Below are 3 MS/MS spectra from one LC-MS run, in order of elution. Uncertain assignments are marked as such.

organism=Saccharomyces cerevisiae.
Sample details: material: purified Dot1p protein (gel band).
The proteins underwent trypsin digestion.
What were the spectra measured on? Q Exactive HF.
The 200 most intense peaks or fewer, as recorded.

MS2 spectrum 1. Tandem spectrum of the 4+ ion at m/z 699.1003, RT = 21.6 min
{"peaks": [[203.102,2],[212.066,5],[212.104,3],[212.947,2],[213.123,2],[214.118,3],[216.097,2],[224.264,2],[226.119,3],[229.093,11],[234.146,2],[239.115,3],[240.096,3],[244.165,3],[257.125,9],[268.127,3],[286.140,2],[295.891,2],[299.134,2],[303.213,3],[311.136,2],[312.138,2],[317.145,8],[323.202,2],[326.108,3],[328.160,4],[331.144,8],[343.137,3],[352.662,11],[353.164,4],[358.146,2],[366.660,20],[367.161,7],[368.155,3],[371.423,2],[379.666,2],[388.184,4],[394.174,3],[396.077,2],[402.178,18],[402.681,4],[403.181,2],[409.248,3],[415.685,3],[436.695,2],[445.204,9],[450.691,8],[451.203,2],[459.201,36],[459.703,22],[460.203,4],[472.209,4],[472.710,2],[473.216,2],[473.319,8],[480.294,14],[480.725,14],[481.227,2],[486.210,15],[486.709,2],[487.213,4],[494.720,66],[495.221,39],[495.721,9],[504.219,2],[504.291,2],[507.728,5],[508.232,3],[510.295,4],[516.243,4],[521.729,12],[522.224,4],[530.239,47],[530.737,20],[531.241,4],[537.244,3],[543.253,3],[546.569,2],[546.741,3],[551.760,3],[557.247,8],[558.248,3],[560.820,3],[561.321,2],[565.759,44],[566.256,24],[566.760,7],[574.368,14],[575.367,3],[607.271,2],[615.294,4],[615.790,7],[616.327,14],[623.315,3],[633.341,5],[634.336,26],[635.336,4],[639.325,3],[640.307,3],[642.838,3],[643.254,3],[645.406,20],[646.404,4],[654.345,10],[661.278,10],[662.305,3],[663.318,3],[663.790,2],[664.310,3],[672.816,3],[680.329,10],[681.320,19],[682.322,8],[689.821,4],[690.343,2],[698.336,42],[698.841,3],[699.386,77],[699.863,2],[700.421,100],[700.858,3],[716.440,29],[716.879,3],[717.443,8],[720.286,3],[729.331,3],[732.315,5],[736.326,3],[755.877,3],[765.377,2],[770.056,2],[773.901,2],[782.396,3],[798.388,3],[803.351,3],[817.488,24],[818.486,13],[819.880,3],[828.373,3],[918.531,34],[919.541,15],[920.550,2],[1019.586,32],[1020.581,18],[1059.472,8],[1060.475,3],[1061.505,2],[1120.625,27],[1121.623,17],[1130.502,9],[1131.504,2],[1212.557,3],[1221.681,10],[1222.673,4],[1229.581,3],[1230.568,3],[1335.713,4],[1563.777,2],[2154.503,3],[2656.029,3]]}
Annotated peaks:
494.720  b10^2
530.239  b11^2
565.759  b12^2
495.221  b10^2 isotope
459.201  b9^2
918.531  y9
1019.586  y10
716.440  y7
1120.625  y11
566.256  b12^2 isotope
817.488  y8
459.703  b9^2 isotope
366.660  b7^2
530.737  b11^2 isotope
645.406  y6
1020.581  y10 isotope
402.178  b8^2
1121.623  y11 isotope
919.541  y9 isotope
486.210  b10-NH3^2
574.368  y5
818.486  y8 isotope
521.729  b11-NH3^2
229.093  int(NN)
1221.681  y12
661.278  b6
257.125  int(AAN)
1130.502  b12
495.721  b10^2 2nd isotope
450.691  b9-NH3^2
1059.472  b11
557.247  b12-NH3^2
331.144  b6^2
317.145  int(NTT)
717.443  y7 isotope
473.319  y4
566.760  b12^2 2nd isotope
367.161  b7^2 isotope
615.790  b13^2 isotope
732.315  b7
646.404  y6 isotope
615.294  b13^2
510.295  y10^2
460.203  int(HNHA)
402.681  b8^2 isotope
328.160  int(VNN)
1335.713  y13
531.241  b11^2 2nd isotope
803.351  b8
782.396  y15^2
575.367  y5 isotope
663.318  b14-H2O^2
1060.475  b11 isotope
214.118  int(VN)
343.137  int(NNN)
409.248  y8^2
729.331  b15^2
1229.581  b13
1212.557  b13-NH3
303.213  y2
560.820  y11^2
828.373  b17-NH3^2
716.879  y14-NH3^2
1131.504  b12 isotope
663.790  b14-NH3^2
920.550  y9 2nd isotope
561.321  y11^2 isotope
486.709  b10-NH3^2 isotope
299.134  int(NTT-H2O)
773.901  y15-NH3^2
403.181  b8^2 2nd isotope
216.097  int(TN)
203.102  int(TT)
323.202  y6^2
358.146  b7-NH3^2
Putative peptide: GTNHNHAANAAAVNNNTTTTTAATGLKR as its M+1 isotope
Chance of being right: 99%
Theoretical neutral mass: 2791.3710 Da
Bonds covered: 19 of 27
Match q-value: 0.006

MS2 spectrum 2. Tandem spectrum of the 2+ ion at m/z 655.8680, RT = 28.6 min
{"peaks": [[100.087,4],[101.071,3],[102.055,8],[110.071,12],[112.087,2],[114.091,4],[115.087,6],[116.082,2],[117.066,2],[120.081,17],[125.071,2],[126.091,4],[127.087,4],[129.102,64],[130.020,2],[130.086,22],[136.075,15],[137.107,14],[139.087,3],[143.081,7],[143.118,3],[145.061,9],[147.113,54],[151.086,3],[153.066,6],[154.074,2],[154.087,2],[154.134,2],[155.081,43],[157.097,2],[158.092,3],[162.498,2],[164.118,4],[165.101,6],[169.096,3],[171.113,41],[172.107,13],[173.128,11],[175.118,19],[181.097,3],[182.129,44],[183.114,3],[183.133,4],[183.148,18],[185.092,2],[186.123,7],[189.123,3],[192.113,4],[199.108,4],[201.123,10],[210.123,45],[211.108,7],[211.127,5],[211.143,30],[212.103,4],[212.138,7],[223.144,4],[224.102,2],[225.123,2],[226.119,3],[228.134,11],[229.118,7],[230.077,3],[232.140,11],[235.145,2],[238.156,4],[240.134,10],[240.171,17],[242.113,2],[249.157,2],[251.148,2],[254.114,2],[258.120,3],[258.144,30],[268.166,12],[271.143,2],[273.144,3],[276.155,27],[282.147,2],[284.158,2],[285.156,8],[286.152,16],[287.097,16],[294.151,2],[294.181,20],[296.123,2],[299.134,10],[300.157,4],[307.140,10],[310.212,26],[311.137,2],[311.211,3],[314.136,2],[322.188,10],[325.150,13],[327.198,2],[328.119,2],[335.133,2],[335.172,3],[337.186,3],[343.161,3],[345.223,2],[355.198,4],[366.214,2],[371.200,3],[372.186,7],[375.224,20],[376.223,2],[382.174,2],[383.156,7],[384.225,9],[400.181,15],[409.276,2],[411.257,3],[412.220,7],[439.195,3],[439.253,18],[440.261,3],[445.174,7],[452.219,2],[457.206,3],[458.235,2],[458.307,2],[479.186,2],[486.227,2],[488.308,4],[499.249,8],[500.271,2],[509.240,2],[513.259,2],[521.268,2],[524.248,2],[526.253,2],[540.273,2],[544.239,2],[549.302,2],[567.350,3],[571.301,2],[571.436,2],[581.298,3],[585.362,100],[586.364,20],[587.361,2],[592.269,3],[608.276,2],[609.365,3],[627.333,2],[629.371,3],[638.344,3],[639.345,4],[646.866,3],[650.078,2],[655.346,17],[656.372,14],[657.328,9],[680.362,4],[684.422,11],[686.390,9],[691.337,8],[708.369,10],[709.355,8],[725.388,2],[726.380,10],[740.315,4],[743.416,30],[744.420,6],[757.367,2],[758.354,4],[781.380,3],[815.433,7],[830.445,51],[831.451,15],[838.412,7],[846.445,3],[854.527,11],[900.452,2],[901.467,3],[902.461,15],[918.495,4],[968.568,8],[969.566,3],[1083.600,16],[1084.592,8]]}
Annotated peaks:
585.362  y5
129.102  y1-H2O
147.113  y1
210.123  b2-H2O
258.144  y2-H2O
276.155  y2
310.212  int(LVP)
130.086  y1-NH3
586.364  y5 isotope
375.224  y3
439.253  int(PLVE)
1083.600  y10
287.097  int(DNG)
400.181  int(DNGL)
325.150  b3-H2O
854.527  y8
228.134  b2
684.422  y6
726.380  b7
708.369  b7-H2O
384.225  int(NGLV)
285.156  int(NGL)
968.568  y9
102.055  immonium E
709.355  b7-NH3
412.220  b8^2
211.108  b2-NH3
211.127  b2-H2O isotope
488.308  y4
918.495  b9-H2O
343.161  b3
969.566  y9 isotope
646.866  prec-H2O^2
440.261  int(PLVE) isotope
439.195  b4-H2O
567.350  y5-H2O
457.206  b4
Putative peptide: [Acetyl]-GKDNGLVPLVEK
Chance of being right: 80%

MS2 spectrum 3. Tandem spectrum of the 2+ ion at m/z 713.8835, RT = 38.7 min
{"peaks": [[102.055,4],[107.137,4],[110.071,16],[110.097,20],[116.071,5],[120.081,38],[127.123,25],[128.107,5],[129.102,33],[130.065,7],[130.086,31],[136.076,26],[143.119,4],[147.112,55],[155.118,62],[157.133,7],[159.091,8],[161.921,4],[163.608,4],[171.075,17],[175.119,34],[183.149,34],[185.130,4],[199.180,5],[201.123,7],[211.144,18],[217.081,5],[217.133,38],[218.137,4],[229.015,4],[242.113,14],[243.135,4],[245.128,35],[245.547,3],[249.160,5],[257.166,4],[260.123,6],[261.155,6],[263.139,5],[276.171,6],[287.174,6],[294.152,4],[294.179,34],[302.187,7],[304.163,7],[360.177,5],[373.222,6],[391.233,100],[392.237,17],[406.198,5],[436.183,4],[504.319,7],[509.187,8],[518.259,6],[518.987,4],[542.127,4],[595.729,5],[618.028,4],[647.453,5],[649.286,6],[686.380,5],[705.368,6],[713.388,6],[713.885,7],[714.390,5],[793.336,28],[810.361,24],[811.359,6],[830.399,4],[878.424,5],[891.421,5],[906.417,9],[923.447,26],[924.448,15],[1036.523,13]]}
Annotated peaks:
391.233  y3
155.118  b1
147.112  y1
120.081  immonium F
217.133  int(PF-CO)
245.128  int(PF)
294.179  y2
183.149  int(LP-CO)
129.102  y1-H2O
130.086  y1-NH3
793.336  b6-NH3
923.447  b7
136.076  immonium Y
127.123  a1
810.361  b6
211.144  int(LP)
392.237  y3 isotope
924.448  b7 isotope
1036.523  b8
906.417  b7-NH3
509.187  int(SEYE)
504.319  y4
713.885  prec^2
302.187  b2
518.259  b4
811.359  b6 isotope
373.222  y3-H2O
705.368  prec-NH3^2
276.171  y2-H2O
406.198  int(YEL)
714.390  prec^2 isotope
217.081  int(SE)
102.055  immonium E
218.137  int(PF-CO) isotope
243.135  int(EL)
Putative peptide: [Delta:H(2)C(2)]-KFSEYELLPFK
Chance of being right: 80%